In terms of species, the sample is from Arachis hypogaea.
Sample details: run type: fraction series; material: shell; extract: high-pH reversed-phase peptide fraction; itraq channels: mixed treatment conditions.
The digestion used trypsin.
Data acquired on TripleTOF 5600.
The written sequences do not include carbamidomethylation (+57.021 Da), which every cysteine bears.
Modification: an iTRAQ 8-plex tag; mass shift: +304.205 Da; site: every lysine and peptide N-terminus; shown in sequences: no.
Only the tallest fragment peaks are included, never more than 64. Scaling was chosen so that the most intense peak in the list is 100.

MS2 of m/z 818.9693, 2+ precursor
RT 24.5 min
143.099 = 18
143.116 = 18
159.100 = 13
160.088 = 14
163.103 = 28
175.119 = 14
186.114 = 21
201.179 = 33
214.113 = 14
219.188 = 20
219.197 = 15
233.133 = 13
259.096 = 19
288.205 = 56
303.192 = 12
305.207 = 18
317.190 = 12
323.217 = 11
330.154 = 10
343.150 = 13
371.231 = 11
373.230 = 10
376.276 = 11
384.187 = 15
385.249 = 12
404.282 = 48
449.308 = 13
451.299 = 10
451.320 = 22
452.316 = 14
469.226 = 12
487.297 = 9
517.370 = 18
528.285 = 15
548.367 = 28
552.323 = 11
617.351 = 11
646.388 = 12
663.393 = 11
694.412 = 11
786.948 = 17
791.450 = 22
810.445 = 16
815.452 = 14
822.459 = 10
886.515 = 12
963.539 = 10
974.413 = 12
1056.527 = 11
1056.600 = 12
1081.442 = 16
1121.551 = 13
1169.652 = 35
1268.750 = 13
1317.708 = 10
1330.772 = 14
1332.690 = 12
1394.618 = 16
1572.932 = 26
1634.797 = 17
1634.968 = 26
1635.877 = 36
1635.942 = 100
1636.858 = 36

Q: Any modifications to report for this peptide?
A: Yes, specifically oxidation on M3.

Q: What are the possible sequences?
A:
1. VLM[+15.9949]SAPLTTDLR 99%

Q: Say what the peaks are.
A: 175.119 is y1 | 288.205 is y2 | 404.282 is b1 | 517.370 is b2 | 646.388 is b3-18 | 810.445 is prec-17^2 | 815.452 is y7 | 822.459 is b5 | 886.515 is y8 | 1169.652 is y11-64

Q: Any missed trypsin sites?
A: No, none.

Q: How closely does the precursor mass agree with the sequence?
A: The error is +4.2 ppm, given a calculated m/z of 818.9659.

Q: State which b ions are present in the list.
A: b1, b2 and b5.

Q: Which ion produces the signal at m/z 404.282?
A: m/z 404.282 is b1: the first residue (V), charge 1+.